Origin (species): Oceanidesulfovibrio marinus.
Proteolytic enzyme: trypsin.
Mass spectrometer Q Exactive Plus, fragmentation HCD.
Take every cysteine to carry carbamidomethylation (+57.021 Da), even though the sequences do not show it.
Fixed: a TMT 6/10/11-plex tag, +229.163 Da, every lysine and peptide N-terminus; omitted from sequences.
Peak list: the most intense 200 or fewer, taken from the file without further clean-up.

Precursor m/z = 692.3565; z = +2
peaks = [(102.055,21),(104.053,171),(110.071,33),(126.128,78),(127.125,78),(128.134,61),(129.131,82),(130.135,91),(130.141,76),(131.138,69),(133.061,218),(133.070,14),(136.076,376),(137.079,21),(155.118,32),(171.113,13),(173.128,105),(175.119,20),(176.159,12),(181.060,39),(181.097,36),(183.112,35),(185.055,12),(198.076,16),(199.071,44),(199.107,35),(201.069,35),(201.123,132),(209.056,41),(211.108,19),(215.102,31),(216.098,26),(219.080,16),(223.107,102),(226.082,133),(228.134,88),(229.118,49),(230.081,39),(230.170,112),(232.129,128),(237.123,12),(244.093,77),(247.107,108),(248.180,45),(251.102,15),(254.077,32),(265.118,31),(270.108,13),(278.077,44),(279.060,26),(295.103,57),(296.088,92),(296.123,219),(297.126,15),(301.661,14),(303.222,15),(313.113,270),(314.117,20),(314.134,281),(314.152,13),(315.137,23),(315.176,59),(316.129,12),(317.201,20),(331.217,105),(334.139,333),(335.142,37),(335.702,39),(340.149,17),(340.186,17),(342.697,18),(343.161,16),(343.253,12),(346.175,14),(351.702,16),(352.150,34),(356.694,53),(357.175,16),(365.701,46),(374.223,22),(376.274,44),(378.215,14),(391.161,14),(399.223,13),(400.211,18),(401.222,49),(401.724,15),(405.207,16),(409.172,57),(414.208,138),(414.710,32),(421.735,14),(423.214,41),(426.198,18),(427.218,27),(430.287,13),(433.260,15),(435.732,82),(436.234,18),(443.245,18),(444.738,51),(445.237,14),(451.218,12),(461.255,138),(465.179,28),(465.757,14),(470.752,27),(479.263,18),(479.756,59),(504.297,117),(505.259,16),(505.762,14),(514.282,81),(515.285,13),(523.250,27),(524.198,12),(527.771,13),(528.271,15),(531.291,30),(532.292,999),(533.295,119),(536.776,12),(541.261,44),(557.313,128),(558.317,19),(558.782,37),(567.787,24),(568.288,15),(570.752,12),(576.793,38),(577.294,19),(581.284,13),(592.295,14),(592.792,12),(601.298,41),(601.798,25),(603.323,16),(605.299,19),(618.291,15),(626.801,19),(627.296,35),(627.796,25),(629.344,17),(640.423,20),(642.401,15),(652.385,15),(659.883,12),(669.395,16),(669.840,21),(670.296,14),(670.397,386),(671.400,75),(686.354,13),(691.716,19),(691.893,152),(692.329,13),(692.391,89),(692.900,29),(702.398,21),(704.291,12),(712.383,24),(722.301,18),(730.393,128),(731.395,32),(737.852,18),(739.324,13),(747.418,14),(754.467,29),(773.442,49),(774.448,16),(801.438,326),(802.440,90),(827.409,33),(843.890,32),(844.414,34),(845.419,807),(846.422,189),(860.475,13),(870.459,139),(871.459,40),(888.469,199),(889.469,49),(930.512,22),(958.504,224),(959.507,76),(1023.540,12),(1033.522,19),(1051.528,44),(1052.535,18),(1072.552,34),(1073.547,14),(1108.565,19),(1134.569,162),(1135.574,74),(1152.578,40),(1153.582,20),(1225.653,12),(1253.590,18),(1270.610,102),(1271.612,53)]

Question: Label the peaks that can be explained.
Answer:
| m/z | ion |
|---|---|
| 102.055 | E immonium |
| 104.053 | M immonium |
| 126.128 | reporter |
| 127.125 | reporter |
| 128.134 | reporter |
| 129.131 | reporter |
| 130.135 | reporter |
| 130.141 | reporter |
| 131.138 | reporter |
| 133.061 | y1 |
| 136.076 | Y immonium |
| 137.079 | Y immonium isotope |
| 215.102 | y2-NH3 |
| 230.170 | tag ion |
| 232.129 | y2 |
| 303.222 | a1 |
| 331.217 | b1 |
| 334.139 | internal SYT-H2O |
| 335.142 | internal SYT-H2O isotope |
| 340.186 | internal PEL |
| 352.150 | internal SYT |
| 451.218 | internal SYTV |
| 557.313 | b3 |
| 558.317 | b3 isotope |
| 642.401 | a4 |
| 652.385 | b4-H2O |
| 670.397 | b4 |
| 671.400 | b4 isotope |
| 773.442 | a5 |
| 774.448 | a5 isotope |
| 801.438 | b5 |
| 802.440 | b5 isotope |
| 860.475 | a6 |
| 870.459 | b6-H2O |
| 871.459 | b6-H2O isotope |
| 888.469 | b6 |
| 889.469 | b6 isotope |
| 1023.540 | a7 |
| 1033.522 | b7-H2O |
| 1051.528 | b7 |
| 1052.535 | b7 isotope |
| 1134.569 | b8-H2O |
| 1135.574 | b8-H2O isotope |
| 1152.578 | b8 |
| 1153.582 | b8 isotope |

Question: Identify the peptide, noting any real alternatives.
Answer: TPELMSYTVN, probability 99%

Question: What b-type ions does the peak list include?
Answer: b1, b3, b4, b5, b6, b7 and b8.